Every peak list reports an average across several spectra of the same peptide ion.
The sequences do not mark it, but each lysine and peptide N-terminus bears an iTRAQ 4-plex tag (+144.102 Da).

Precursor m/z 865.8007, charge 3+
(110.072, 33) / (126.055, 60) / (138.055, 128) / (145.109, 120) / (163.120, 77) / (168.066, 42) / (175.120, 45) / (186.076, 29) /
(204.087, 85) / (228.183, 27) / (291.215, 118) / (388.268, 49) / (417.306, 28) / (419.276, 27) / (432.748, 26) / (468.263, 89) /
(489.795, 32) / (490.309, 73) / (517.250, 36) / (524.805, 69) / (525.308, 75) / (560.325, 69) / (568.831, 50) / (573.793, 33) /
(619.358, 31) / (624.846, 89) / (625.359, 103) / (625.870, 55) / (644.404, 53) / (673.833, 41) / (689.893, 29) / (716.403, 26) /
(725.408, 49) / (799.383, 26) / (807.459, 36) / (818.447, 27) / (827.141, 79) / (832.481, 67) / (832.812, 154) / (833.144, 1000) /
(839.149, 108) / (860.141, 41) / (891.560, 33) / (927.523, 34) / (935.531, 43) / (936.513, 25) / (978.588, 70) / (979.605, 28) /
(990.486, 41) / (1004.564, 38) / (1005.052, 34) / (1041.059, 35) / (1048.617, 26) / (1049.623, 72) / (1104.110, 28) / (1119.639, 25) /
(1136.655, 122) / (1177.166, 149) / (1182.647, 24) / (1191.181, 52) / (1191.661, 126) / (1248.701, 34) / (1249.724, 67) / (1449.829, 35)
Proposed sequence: KTGS(+79.97)YGALAEISASKEAQK
P(correct): 80%
Other contenders: KT(+79.97)GSYGALAEISASKEAQK (20%)
Too few site-determining ions to place the modification firmly.
Fragment assignments for the leading candidate:
whole tag 145.109
y(1) 291.215
b(1) 417.306
y(2) 419.276
b(6)-H3PO4^2 432.748
b(7)-H3PO4^2 468.263
y(6)^2 489.795
y(3) 490.309
b(7)^2 517.250
b(8)-H3PO4^2 524.805
y(7)^2 525.308
b(9)-H3PO4^2 560.325
y(8)^2 568.831
b(8)^2 573.793
y(4) 619.358
b(10)-H3PO4^2 624.846
y(9)^2 625.359
y(9)^2 iso1 625.870
b(4)-H3PO4 644.404
b(10)^2 673.833
y(10)^2 689.893
y(11)-H2O^2 716.403
y(11)^2 725.408
b(5)-H3PO4 807.459
precursor-H3PO4^3 833.144
precursor-NH3^3 860.141
y(5) 891.560
y(15)^2 927.523
b(7)-H3PO4 935.531
y(6) 978.588
y(6) iso1 979.605
b(16)-H3PO4^2 1004.564
b(16)-H3PO4^2 iso1 1005.052
y(18)-H3PO4^2 1041.059
b(8)-H3PO4 1048.617
y(7) 1049.623
b(18)-H3PO4^2 1104.110
b(9)-H3PO4 1119.639
y(8) 1136.655
b(10)-H3PO4 1248.701
y(9) 1249.724
y(11) 1449.829

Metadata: The sample was sourced from Mus musculus. Precursor fragmentation: HCD.